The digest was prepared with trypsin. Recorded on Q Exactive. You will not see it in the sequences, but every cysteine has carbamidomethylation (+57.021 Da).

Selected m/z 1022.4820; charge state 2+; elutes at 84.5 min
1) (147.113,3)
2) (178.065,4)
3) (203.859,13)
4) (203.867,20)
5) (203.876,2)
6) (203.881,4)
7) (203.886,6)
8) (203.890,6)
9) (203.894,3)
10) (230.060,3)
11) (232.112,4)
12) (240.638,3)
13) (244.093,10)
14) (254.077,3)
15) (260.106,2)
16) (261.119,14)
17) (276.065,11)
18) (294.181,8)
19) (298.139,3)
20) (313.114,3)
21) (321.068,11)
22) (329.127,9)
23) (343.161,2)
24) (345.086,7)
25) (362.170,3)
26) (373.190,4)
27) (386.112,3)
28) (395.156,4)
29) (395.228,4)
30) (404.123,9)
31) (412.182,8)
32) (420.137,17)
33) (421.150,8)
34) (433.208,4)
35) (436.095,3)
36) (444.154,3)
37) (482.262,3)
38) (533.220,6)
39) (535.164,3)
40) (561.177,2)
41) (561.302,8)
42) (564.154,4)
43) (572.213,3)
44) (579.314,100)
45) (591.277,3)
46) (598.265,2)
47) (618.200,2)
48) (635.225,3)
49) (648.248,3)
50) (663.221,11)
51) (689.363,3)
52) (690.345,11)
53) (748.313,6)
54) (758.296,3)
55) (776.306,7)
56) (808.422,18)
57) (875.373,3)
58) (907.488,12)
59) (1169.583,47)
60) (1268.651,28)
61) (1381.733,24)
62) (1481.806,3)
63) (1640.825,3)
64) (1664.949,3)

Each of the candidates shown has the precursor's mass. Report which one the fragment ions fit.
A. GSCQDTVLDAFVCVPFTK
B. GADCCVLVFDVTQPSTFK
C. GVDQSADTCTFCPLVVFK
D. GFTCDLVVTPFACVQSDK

GADCCVLVFDVTQPSTFK, choice B.

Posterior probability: 0.99
Ion assignments: 579.314 is y5, 1169.583 is y10, 1268.651 is y11, 1381.733 is y12, 808.422 is y7, 420.137 is int CCV, 907.488 is y8, 321.068 is int CC, 276.065 is int DC, 663.221 is b6, 690.345 is y6-NH3, 244.093 is b3, 404.123 is b4, 561.302 is y5-H2O, 294.181 is y2, 776.306 is b7, 533.220 is int CCVL, 748.313 is a7, 395.228 is y3, 373.190 is int CVL, 232.112 is int CV-CO, 433.208 is int PSTF, 564.154 is b5, 535.164 is int DCCV, 147.113 is y1, 362.170 is int VFD, 758.296 is b7-H2O, 689.363 is y6-H2O, 436.095 is int DCC, 1640.825 is y14, 482.262 is y4, 875.373 is b8, 635.225 is a6, 386.112 is b4-H2O, 260.106 is int CV